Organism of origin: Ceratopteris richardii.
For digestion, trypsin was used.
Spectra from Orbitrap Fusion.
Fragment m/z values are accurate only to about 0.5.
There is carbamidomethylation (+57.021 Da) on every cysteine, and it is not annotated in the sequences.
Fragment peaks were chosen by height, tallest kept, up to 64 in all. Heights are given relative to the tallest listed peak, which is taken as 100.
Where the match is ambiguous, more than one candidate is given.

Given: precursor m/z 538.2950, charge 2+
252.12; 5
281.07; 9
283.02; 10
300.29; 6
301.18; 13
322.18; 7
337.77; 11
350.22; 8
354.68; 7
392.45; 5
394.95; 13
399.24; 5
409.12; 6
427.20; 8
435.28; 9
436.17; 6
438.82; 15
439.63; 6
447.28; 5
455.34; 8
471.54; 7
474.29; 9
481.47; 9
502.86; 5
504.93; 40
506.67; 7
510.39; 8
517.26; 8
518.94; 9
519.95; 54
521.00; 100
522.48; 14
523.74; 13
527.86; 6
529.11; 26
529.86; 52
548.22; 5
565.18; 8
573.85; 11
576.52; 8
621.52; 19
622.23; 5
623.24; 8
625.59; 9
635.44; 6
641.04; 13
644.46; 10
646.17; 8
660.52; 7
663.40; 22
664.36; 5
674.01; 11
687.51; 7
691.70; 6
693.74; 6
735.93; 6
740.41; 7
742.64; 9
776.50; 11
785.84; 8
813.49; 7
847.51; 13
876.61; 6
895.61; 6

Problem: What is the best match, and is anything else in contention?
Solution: EVALDILM[Oxidation]R [firm]

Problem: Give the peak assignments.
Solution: b3 (300.29), y2 (322.18), y3 (435.28), b5-H2O (510.39), y5 (663.40), y5 isotope (664.36), y6 (776.50), y7 (847.51)

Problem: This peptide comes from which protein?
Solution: DUF1995 domain-containing protein (KP509_21G047400, A0A8T2SA16), residues 309 to 317.

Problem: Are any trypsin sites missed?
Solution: The peptide contains none.

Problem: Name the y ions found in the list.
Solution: y2, y3, y5, y6 and y7.